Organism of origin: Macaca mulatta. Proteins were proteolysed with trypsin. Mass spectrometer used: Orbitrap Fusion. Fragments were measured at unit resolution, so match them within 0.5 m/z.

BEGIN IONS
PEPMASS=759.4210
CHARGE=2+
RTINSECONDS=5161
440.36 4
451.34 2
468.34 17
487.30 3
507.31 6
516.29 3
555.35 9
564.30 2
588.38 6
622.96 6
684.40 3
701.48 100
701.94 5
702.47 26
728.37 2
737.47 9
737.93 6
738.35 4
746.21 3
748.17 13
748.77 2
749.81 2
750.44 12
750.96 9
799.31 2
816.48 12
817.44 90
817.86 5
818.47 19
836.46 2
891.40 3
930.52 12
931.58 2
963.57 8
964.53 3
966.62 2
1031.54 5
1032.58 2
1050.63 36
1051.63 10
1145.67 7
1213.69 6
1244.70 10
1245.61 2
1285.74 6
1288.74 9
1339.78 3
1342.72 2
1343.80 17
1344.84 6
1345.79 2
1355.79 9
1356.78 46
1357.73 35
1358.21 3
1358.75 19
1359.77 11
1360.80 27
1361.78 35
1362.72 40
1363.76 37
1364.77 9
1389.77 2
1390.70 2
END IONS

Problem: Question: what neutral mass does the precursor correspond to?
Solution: Neutral mass: 1516.827 Da; formula: (m/z − 1.00728) × 2.

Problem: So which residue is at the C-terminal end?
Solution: R, arginine.

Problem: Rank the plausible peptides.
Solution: (+304.21)-YSFDITNVVR (0.99)

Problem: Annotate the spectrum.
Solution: 440.36 is a1, 468.34 is b1, 487.30 is y4, 555.35 is b2, 588.38 is y5, 684.40 is b3-H2O, 701.48 is y6, 702.47 is b3, 750.44 is parent-H2O++, 816.48 is y7, 817.44 is b4, 930.52 is b5, 931.58 is b5 13C, 963.57 is y8, 964.53 is y8 13C, 1031.54 is b6, 1050.63 is y9, 1051.63 is y9 13C, 1145.67 is b7, 1244.70 is b8, 1245.61 is b8 13C, 1343.80 is b9, 1344.84 is b9 13C

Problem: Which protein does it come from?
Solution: Beta-mannosidase (MANBA, A0A1D5QDB9), residues 126 to 135; it is shared, with other genes numbering 1.

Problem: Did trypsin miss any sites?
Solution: There are none.

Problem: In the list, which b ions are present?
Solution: b1, b2, b3, b4, b5, b6, b7, b8 and b9.

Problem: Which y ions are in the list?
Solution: y4, y5, y6, y7, y8 and y9.